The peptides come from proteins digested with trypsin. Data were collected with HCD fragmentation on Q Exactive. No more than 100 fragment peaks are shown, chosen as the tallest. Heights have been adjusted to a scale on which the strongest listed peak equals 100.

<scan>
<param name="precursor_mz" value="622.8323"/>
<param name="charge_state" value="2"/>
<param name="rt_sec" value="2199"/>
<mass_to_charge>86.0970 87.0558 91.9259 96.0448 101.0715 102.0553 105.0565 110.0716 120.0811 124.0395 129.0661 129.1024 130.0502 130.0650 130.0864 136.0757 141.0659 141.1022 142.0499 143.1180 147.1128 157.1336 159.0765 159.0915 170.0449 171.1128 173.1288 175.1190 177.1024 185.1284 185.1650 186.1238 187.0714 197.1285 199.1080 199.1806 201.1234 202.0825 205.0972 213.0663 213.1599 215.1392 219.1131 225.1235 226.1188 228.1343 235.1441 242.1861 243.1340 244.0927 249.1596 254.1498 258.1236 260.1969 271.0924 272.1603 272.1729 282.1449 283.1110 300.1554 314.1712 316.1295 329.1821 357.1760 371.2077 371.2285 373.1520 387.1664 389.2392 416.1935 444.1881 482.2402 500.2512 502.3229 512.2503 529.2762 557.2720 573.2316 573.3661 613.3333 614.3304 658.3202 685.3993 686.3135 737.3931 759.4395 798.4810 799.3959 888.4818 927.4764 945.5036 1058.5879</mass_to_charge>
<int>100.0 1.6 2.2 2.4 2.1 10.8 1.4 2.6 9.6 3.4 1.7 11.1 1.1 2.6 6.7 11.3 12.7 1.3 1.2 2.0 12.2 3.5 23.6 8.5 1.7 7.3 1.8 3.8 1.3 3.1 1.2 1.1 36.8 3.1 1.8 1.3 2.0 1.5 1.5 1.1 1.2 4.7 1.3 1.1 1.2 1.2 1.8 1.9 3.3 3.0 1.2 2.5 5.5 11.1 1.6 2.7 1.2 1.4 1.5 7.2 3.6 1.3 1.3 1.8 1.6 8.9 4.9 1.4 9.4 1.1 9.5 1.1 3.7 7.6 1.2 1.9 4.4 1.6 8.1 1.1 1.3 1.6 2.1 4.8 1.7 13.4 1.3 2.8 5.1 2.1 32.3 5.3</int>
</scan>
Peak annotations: y1 (147.11), y2 (260.20), y3 (389.24), y4 (502.32), y5 (573.37), y6 (759.44), y7 (888.48), y8 (945.50), y9 (1058.59), b2 (187.07), b3 (300.16), b4 (357.18), y1-H2O (129.10), y1-NH3 (130.09), y2-H2O (242.19), y3-H2O (371.23), b3-H2O (282.14), a2 (159.08), a3 (272.16), a4 (329.18), internal-IG-CO (143.12), internal-AI-CO (157.13), internal-IG (171.11), internal-AI (185.13), internal-EI-CO (215.14), internal-EI-H2O (225.12), internal-EI (243.13), internal-WA (258.12), internal-AIE (314.17), internal-EW (316.13), internal-WAI (371.21), internal-GEW (373.15), internal-EWA (387.17), internal-GEWA (444.19), internal-EWAI (500.25), imm L/I (86.10), imm E (102.06), imm W (159.09)
Candidate: GEIGEWAIELK - 99%
Elemental formula: C57H89N13O18
Monoisotopic mass: 1243.6449 Da
Precursor mass error: +4.2 ppm
Bond coverage: 9 of 10
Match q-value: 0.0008
Source protein: GCN5-related N-acetyltransferase (Cthe_0233, A3DBZ3)
Location: 70-80
Taxon: Acetivibrio thermocellus
Order taken from the database: G1-E2